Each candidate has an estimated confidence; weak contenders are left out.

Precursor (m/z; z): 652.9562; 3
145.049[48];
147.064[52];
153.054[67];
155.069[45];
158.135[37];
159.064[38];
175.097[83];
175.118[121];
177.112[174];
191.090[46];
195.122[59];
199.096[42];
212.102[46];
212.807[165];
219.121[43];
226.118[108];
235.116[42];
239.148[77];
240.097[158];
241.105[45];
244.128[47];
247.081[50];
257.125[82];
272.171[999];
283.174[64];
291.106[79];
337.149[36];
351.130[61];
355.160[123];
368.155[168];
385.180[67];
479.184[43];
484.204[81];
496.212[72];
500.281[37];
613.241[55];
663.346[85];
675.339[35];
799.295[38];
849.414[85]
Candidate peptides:
#1 (-17.03)-QQQQPQEEEGEYIDPR 99%
Modified residues: cyclisation to pyroglutamate on the N-terminus | Molecular formula: C82H121N23O33 | Calculated monoisotopic mass: 1955.8497 Da | From protein: SAM-dependent MTase RsmB/NOP-type domain-containing protein (CHLRE_50g761447v5, A0A2K3CMR1) | Taxon: Chlamydomonas reinhardtii | Observed mass: 1955.847 Da
Explained peaks: [(272.171, "y2+"), (368.155, "b3+"), (240.097, "b2+"), (355.160, "internal PQE"), (175.118, "y1+"), (226.118, "internal QP"), (849.414, "y7+"), (663.346, "y5+"), (257.125, "internal QQ"), (484.204, "internal PQEE"), (496.212, "b4+"), (385.180, "internal QQQ"), (351.130, "b3-NH3+"), (613.241, "internal PQEEE"), (212.102, "a2+"), (479.184, "b4-NH3+"), (500.281, "y4+"), (337.149, "internal PQE-H2O")]

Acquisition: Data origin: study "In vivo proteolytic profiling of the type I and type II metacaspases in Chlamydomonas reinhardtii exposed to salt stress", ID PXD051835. Sample source (organism): Chlamydomonas reinhardtii. Recorded for this sample: material: cells; extract: N-terminal peptides enriched by strong cation exchange; mix: wild type (light label) and metacaspase mutant (heavy label). Protein digestion was performed with trypsin. The instrument was Q Exactive HF, and the fragmentation method was HCD.